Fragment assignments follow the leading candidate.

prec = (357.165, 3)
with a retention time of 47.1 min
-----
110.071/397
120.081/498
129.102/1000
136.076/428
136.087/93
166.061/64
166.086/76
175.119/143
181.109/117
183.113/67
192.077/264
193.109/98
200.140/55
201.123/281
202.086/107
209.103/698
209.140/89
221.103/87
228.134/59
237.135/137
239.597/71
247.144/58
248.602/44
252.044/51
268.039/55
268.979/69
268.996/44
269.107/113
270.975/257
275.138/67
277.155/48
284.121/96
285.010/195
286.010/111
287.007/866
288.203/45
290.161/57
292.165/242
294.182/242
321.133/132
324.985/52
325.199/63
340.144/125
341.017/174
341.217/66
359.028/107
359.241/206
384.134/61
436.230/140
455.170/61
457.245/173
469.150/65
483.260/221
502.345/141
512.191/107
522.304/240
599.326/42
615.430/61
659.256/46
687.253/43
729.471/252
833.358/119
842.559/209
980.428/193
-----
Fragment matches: 166.086 y1; 294.182 y2; 457.245 y3; 209.103 b2; 340.144 b3; 455.170 b4; 512.191 b5; 277.155 y2-17; 980.428 y8-18; 181.109 a2; 384.134 int HMD; 110.071 Imm-H; 120.081 Imm-F; 136.076 Imm-Y
Top candidate: AHMDGTYKF
Confidence in the match: very strong
Could also be: none
PTMs: none
Formula: C48H68N12O14S
Theoretical neutral mass: 1068.4699 Da
Backbone bonds with an ion: 7 of 8
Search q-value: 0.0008
Protein: Transmembrane emp24 domain-containing protein 2 (TMED2, Q15363)
Protein positions: 84-92
Species: Homo sapiens
Measured neutral mass: 1068.473 Da

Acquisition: Organism(s): Homo sapiens. The sample: material: primary tumor tissue (colon); clinical group: colorectal adenocarcinoma; extract: HLA class I peptides (W6/32 immunoprecipitation). The spectra come from peptides that were not subjected to protease digestion. Data acquired on Orbitrap Ascend.